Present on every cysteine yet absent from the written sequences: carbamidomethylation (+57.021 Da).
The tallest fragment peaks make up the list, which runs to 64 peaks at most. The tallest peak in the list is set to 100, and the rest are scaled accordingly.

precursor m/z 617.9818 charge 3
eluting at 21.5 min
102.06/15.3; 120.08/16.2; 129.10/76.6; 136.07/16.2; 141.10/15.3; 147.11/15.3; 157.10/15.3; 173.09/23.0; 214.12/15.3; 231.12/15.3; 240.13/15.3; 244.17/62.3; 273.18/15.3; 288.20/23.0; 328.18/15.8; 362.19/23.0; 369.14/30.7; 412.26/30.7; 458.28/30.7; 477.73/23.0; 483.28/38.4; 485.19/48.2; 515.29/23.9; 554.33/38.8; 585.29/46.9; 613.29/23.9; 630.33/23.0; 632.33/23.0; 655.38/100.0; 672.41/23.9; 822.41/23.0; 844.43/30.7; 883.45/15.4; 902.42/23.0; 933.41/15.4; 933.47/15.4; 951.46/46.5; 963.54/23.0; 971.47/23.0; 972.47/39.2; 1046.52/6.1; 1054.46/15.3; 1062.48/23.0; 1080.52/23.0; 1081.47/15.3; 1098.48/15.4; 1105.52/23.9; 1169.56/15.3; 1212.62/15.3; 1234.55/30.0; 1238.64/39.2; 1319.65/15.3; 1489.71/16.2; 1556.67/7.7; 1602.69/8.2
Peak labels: 147.11 y1, 244.17 y2, 412.26 y4, 554.33 y6, 655.38 y7, 1238.64 y12, 1098.48 b10, 129.10 y1-H2O, 369.14 b4-H2O, 822.41 b8-H2O, 1081.47 b10-NH3, 844.43 b17-H2O++, 102.06 a1
Proposed sequence: EAGEVKPEEEVTAAPAPK (confidence 0.90)
Modifications: none; Formula: C80H130N20O30; Calculated mass: 1850.9262 Da; Bonds covered: 7 of 17; Observed mass: 1850.924 Da

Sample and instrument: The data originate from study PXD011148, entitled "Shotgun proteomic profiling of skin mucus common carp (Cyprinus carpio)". Species of origin: Cyprinus carpio. Experimental condition: material: skin mucus; treatment: Ichthyophthirius multifiliis exposure by cohabitation; time: 1 day post-exposure; group: exposed 1 day. Proteins were subjected to digestion with trypsin. The spectra were recorded on TripleTOF 5600.